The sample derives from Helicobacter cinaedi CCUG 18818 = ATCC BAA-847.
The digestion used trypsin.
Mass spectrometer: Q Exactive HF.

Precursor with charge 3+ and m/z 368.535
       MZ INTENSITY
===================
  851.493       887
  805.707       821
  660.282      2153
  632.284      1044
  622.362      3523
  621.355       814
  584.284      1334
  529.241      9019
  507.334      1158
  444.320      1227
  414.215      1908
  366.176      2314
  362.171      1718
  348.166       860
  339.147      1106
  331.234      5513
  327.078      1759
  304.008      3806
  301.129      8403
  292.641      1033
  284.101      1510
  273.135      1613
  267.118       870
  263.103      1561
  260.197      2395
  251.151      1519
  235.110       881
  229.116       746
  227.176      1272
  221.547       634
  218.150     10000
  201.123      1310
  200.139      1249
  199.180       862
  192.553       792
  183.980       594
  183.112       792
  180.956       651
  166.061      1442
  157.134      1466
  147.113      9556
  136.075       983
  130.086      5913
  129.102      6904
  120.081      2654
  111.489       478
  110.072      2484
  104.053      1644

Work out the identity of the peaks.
{"imm(M)": 104.053, "imm(H)": 110.072, "y1-H2O": 129.102, "y1-NH3": 130.086, "imm(Y)": 136.075, "y1": 147.113, "LI-CO internal": 199.180, "y2-H2O": 200.139, "y2-NH3": 201.123, "y2": 218.150, "LI internal": 227.176, "LD internal": 229.116, "HL internal": 251.151, "a2": 273.135, "b2": 301.129, "y3": 331.234, "HLD internal": 366.176, "b3": 414.215, "y4": 444.320, "b4": 529.241, "a5": 632.284, "b5": 660.282}

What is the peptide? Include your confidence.
YHLDMLIAK, confident, 99%

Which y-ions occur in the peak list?
y1, y2, y3 and y4.

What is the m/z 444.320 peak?
It is y4 at m/z 444.320: the last 4 residues (LIAK), charge 1+.

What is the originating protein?
ExbB/TolQ family biopolymer transport protein (HCBAA847_1316, A0AAI8QH98), residues 49 to 57.

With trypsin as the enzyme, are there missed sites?
No site was missed.